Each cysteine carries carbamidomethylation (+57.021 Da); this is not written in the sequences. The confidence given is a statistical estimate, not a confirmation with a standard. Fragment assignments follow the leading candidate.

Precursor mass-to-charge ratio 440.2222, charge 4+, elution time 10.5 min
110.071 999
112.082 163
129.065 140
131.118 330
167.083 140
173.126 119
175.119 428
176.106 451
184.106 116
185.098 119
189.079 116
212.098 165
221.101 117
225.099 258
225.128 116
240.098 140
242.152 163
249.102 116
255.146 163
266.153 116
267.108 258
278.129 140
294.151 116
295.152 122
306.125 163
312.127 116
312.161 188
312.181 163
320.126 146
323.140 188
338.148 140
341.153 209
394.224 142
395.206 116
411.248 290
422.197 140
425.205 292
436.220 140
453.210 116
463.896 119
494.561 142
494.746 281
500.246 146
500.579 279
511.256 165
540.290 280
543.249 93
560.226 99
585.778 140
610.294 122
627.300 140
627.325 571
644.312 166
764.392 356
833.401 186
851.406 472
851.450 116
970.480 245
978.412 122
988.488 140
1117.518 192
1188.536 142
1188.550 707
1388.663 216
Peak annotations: 175.119 (y1 +R), 312.181 (y2 +H), 411.248 (y3 +V), 540.290 (y4 +E), 627.325 (y5 +S), 764.392 (y6 +H), 851.406 (y7 +S), 988.488 (y8 +H), 494.746 (y8^2), 1117.518 (y9 +E), 1188.550 (y10 +A), 644.312 (y11^2 +V), 1388.663 (y12 +T), 242.152 (b2 +LQ), 295.152 (y2-17), 394.224 (y3-17), 610.294 (y5-17), 833.401 (y7-18), 970.480 (y8-18), 585.778 (y10-18^2), 225.128 (b2-17), 225.099 (int HS), 249.102 (int EH-18), 267.108 (int EH), 312.127 (int SHS), 338.148 (int AEH), 453.210 (int HSEV), 110.071 (imm. H)
Proposed peptides:
1. LQQTVAEHSHSEVHR (99%)
Formula: C73H116N26O25; Monoisotopic mass: 1756.8605 Da; Mass error: -0.5 ppm; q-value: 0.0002

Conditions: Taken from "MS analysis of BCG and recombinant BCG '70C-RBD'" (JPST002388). Sample conditions: organism: Mycobacterium bovis BCG; medium: Sauton medium; extract: SDS-PAGE gel band, in-gel trypsin digest. For digestion, trypsin was used. Acquired on TripleTOF 5600.